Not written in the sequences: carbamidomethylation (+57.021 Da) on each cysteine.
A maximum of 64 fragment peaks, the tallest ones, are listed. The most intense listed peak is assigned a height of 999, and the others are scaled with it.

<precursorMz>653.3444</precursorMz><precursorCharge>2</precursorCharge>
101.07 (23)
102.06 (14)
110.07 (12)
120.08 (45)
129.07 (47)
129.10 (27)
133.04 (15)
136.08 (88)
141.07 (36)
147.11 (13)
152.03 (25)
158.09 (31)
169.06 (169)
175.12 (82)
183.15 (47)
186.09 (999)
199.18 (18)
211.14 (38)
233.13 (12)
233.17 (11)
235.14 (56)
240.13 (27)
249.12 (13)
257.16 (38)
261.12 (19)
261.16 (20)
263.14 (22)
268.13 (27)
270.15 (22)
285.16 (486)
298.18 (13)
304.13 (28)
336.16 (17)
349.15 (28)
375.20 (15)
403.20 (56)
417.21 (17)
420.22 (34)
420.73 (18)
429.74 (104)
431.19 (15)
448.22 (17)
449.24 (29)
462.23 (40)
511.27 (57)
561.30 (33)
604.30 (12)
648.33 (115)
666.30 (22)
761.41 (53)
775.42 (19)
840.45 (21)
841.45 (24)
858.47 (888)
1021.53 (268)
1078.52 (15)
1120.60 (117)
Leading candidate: GQVYPLSVSAER
Chance of being right: 0.99
Mods: none; Theoretical neutral mass: 1304.6725 Da; Error: +1.4 ppm; Cleavages seen: 9 of 11; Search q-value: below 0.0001; From protein: argininosuccinate synthase (argG, Q1D261); Protein's organism: Myxococcus xanthus; Measured neutral mass: 1304.674 Da
What each peak is:
186.09 → b2
858.47 → y8
285.16 → b3
1021.53 → y9
169.06 → b2-NH3
1120.60 → y10
648.33 → y6
429.74 → y8++
136.08 → immonium Y
175.12 → y1
511.27 → y9++
235.14 → internal-VY-CO
761.41 → y7
183.15 → internal-PL-CO
462.23 → y4
211.14 → internal-PL
257.16 → a3
420.22 → a4
561.30 → y5
158.09 → a2
268.13 → b3-NH3
101.07 → immonium Q
263.14 → internal-VY
261.12 → internal-YP
420.73 → y8-H2O++
448.22 → b4
431.19 → b4-NH3
375.20 → y3
102.06 → immonium E
298.18 → internal-PLS
233.13 → internal-YP-CO

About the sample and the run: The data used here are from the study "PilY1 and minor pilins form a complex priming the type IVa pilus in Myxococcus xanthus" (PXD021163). The sample under study is from Myxococcus xanthus DK 1622. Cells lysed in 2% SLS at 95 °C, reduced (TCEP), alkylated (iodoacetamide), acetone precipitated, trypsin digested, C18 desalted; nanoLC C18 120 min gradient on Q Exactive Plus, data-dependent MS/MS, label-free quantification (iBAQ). The sample: strain: DK1622 derivative. Peptides were produced with trypsin as the protease.